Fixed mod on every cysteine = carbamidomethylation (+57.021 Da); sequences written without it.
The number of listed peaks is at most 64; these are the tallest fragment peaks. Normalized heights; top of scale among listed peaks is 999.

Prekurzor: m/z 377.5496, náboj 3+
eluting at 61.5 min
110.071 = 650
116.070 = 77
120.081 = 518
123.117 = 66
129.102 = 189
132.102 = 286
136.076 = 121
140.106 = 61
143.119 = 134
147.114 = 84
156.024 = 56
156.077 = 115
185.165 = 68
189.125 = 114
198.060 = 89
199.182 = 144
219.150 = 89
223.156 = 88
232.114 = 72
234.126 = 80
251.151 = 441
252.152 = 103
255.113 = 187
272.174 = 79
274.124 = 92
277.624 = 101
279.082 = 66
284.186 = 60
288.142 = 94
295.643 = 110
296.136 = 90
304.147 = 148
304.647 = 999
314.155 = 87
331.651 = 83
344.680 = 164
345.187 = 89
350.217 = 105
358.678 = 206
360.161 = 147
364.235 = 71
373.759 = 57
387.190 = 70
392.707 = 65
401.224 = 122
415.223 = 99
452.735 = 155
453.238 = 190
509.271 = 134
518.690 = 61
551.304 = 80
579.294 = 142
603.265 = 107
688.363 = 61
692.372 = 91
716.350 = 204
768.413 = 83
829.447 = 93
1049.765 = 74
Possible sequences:
#1 ILHVDNHIGI - confident, 99%
Mods: none | Error: +2.3 ppm | Source protein: Proteasome subunit alpha type (psma1, Q6DGX8) | Residues: 63-72 | Protein's organism: Danio rerio | Precursor neutral mass: 1129.627 Da | Peptide ends: one end was not made by the enzyme | Residues the ladder does not order: V4-N6
Marked peaks: 132.102 = y1, 189.125 = y2, 452.735 = y8^2, 509.271 = y9^2, 364.235 = b3, 692.372 = b6, 829.447 = b7, 415.223 = b7^2, 199.182 = a2, 350.217 = internal LHV, 110.071 = immonium H

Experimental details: The sample was prepared from Danio rerio. Sample details: material: gut; genotype: wild type. The peptides come from proteins digested with trypsin. Run on Orbitrap Exploris 480, fragmented with HCD.